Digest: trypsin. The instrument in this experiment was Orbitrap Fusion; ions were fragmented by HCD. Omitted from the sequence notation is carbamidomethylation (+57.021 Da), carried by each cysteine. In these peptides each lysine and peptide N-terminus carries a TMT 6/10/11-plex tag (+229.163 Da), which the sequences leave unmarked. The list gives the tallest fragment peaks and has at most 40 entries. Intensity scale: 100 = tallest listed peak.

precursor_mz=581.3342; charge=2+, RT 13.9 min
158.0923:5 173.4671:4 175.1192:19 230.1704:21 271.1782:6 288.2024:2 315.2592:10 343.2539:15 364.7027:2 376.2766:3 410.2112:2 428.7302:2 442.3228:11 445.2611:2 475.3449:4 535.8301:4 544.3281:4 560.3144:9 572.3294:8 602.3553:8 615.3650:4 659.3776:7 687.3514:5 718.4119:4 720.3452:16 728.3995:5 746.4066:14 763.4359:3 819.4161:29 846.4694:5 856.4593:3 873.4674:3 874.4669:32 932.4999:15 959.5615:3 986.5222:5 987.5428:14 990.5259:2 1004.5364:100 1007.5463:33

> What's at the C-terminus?
Arginine, written R.

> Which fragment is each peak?
158.0923 = y1-NH3 | 175.1192 = y1 | 230.1704 = cleaved tag | 271.1782 = y2-NH3 | 288.2024 = y2 | 315.2592 = a1 | 343.2539 = b1 | 410.2112 = y7(2+) | 442.3228 = b2 | 560.3144 = y5 | 572.3294 = parent-H2O(2+) | 602.3553 = b3 | 659.3776 = b4 | 718.4119 = a5 | 720.3452 = y6 | 728.3995 = b5-H2O | 746.4066 = b5 | 819.4161 = y7 | 846.4694 = a6 | 856.4593 = b6-H2O | 874.4669 = b6 | 987.5428 = b7

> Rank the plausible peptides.
  LVCGSQIR 99%

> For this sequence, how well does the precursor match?
Using the theoretical m/z of 581.3342, one obtains an error of 0.0 ppm.